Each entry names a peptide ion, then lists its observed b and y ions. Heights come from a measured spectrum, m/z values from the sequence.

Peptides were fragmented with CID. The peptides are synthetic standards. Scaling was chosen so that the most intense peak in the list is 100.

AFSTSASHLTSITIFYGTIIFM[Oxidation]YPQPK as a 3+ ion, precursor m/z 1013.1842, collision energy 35
372.22	2	y3
395.18	1	b8++
451.72	4	b9++
469.28	27	y4
520.27	1	y8++
565.26	3	b6
576.81	1	y9++
627.33	2	y10++
632.34	36	y5
652.29	2	b7
652.83	3	b13++
655.84	2	y11++
709.37	4	b14++
737.38	3	y12++
779.38	36	y6
782.90	11	b15++
810.91	1	y13++
864.44	14	b16++
867.45	2	y14++
892.95	5	b17++
902.44	4	b9
917.98	7	y15++
926.44	81	y7
943.47	13	b18++
974.52	7	y16++
1000.01	7	b19++
1003.48	7	b10
1039.53	100	y8
1056.55	15	b20++
1068.56	2	y18++
1090.52	4	b11
1130.09	8	b21++
1152.61	14	y9
1193.63	2	y20++
1203.60	43	b12
1253.66	10	y10
1272.66	4	y22++
1285.14	24	b23++
1304.65	6	b13
1310.68	20	y11
1316.18	1	y23++
1333.66	4	b24++
1366.70	3	y24++
1397.69	32	b25++
1417.73	19	b14
1473.74	5	y12
1564.80	12	b15
1620.81	3	y13
1727.86	6	b16

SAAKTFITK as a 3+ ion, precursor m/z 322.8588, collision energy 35
147.11	1	y1
159.08	12	b2
248.16	3	y2
303.67	2	b6++
305.18	3	y5++
361.24	4	y3
369.23	3	y6++
404.75	100	y7++
440.27	14	y8++
609.36	2	y5

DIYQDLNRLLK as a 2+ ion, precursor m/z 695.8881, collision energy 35
229.12	11	b2
260.20	14	y2
322.22	2	y5++
373.28	8	y3
392.18	7	b3
500.30	12	y8++
509.75	40	b8++
520.24	6	b4
529.38	15	y4
566.29	26	b9++
581.83	100	y9++
622.84	14	b10++
635.27	9	b5
638.37	68	y10++
643.42	29	y5
756.51	29	y6
862.39	2	b7
871.54	30	y7
999.59	21	y8
1018.50	18	b8
1131.58	34	b9
1162.66	9	y9
1244.66	47	b10

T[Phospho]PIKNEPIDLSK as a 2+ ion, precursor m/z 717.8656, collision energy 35
234.14	2	y2
347.23	14	y3
392.16	1	b3
430.70	1	b7++
462.26	3	y4
520.25	2	b4
522.29	20	y9++
578.83	53	y10++
627.36	100	y11++
644.81	1	b11++
672.39	10	y6
763.34	3	b6
801.44	3	y7
915.48	13	y8
973.48	2	b8
1043.57	14	y9
1088.50	5	b9
1201.59	2	b10
1288.62	2	b11

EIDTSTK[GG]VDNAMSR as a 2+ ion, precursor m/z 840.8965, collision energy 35
262.15	9	y2
358.16	3	b3
393.19	18	y3
396.69	1	y7++
459.21	8	b4
464.23	20	y4
494.75	2	b8++
517.76	5	y8++
546.24	4	b5
568.28	14	y9++
578.27	58	y5
611.80	20	y10++
644.80	3	b11++
647.29	6	b6
662.32	48	y11++
693.30	100	y6
710.32	7	b12++
719.83	32	y12++
753.84	1	b13++
776.38	5	y13++
792.37	88	y7
889.43	17	b7
988.49	20	b8
1034.50	37	y8
1103.52	17	b9
1135.55	30	y9
1217.56	4	b10
1222.58	25	y10
1288.60	7	b11
1323.63	7	y11
1419.64	7	b12
1438.66	5	y12
1506.67	3	b13

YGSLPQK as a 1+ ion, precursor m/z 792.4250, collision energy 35
275.17	1	y2
308.12	2	b3
372.22	100	y3
421.21	2	b4
485.31	7	y4
518.26	2	b5
572.34	7	y5
629.36	4	y6
646.32	10	b6